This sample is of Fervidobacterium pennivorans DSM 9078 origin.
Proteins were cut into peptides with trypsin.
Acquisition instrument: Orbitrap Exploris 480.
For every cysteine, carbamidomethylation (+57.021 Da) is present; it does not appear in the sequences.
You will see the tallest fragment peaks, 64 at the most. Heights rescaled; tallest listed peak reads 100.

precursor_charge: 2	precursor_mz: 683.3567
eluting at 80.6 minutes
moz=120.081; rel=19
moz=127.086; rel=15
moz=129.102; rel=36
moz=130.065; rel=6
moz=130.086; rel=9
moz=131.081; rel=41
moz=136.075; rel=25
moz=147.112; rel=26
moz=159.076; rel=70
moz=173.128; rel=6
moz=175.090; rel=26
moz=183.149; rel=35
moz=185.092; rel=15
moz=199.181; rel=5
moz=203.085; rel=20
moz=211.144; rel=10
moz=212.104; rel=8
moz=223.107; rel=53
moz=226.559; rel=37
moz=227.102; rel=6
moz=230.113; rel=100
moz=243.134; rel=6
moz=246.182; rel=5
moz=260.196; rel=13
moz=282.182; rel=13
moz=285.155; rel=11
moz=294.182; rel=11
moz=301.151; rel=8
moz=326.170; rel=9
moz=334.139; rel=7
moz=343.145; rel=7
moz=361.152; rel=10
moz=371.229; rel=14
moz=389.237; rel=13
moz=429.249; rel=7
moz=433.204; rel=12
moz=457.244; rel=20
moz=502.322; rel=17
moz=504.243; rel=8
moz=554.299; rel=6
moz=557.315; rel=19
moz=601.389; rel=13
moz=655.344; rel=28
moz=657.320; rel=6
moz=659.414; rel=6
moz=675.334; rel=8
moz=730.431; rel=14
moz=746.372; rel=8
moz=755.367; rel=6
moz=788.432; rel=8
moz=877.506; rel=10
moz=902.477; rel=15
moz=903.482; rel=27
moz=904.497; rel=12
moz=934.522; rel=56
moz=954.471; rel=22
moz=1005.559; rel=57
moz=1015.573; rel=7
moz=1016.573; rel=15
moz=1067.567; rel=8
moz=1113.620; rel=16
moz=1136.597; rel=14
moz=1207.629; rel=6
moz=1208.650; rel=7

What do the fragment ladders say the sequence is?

Precursor at m/z 683.3567 and 2+, hence neutral mass 1364.699 Da.

y ladder (C-terminus first), start = water + proton (19.018):
y1 147.112: +128.094 = K
y2 260.196: +113.084 = L/I
y3 389.237: +129.041 = E
y4 502.322: +113.085 = L/I
y5 601.389: +99.067 = V
y6 730.431: +129.042 = E
y7 877.506: +147.075 = F
y8 934.522: +57.016 = G
y9 1005.559: +71.037 = A
y10 1136.597: +131.038 = M
y11 1207.629: +71.032 = A
Last y ion to MH+: 158.08 = a gap consistent with A + S, or G + T

Here is the b series, read from the N-terminus and starting from a proton (1.007):
b2 159.076: +158.069 = a gap consistent with A + S, or G + T
b3 230.113: +71.037 = A
b4 361.152: +131.039 = M

What the steps support is [158.069]AMAGFEVLELK; they leave the rest open. Any L could be I.

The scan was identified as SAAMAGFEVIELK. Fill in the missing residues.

Gap 158.069 -> SA (158.069)
Its calculated mass is 1364.701 Da, and the precursor gives 1364.699.

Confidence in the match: 99%
Peak assignments:
| m/z | ion |
|---|---|
| 147.112 | y1 |
| 260.196 | y2 |
| 389.237 | y3 |
| 502.322 | y4 |
| 601.389 | y5 |
| 730.431 | y6 |
| 877.506 | y7 |
| 934.522 | y8 |
| 1005.559 | y9 |
| 1136.597 | y10 |
| 1207.629 | y11 |
| 159.076 | b2 |
| 230.113 | b3 |
| 361.152 | b4 |
| 129.102 | y1-H2O |
| 130.086 | y1-NH3 |
| 371.229 | y3-H2O |
| 212.104 | b3-H2O |
| 343.145 | b4-H2O |
| 131.081 | a2 |
| 175.090 | internal AM-CO |
| 203.085 | internal AM |
| 243.134 | internal IE |
| 334.139 | internal GFE |
| 433.204 | internal GFEV |
| 120.081 | F immonium |